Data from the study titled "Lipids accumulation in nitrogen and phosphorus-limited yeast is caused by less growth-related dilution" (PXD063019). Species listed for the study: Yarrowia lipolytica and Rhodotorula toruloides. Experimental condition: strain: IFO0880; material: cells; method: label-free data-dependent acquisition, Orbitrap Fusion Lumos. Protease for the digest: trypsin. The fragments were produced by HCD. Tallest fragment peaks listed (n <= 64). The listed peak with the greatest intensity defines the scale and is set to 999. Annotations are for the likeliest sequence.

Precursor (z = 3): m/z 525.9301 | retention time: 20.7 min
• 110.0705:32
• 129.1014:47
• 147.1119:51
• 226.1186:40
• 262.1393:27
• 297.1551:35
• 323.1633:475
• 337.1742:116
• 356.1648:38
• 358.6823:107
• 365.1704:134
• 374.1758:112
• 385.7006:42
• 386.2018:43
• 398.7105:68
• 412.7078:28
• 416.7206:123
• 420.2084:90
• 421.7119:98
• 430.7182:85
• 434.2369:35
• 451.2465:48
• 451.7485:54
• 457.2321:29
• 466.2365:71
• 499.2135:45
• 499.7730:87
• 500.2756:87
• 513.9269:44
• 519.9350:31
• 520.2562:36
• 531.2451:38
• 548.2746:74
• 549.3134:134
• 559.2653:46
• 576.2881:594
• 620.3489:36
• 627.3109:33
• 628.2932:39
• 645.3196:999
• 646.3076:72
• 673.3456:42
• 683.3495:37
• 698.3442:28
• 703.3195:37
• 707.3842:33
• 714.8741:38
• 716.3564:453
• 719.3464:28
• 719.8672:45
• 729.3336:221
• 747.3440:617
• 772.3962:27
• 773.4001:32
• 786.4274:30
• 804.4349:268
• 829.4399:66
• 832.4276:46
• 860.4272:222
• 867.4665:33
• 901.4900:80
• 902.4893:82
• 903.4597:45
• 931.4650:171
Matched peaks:
129.1014  y1-18
147.1119  y1
226.1186  internal-PQ
262.1393  y2
297.1551  internal-APQ
323.1633  y6(2+)
358.6823  y7(2+)
365.1704  b7-18(2+)
374.1758  b7(2+)
420.2084  y4
421.7119  b8-18(2+)
430.7182  b8(2+)
457.2321  b9-18(2+)
466.2365  b9(2+)
499.2135  internal-PQASD
520.2562  precursor-17(3+)
531.2451  y5-17
559.2653  b5
627.3109  y6-18
645.3196  y6
683.3495  b7-64
698.3442  y7-18
714.8741  y14(2+)
716.3564  y7
719.3464  a7
729.3336  b7-18
747.3440  b7
829.4399  y8
832.4276  a8
860.4272  b8
867.4665  b9-64
931.4650  b9
Top candidate: M(ox)TRPGSTIAPQASDK, 0.99
Modifications: oxidation on M1; Calculated monoisotopic mass: 1574.7723 Da; Matched intensity: 64%; Cleavages seen: 8 of 14; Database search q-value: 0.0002; Precursor neutral mass: 1574.768 Da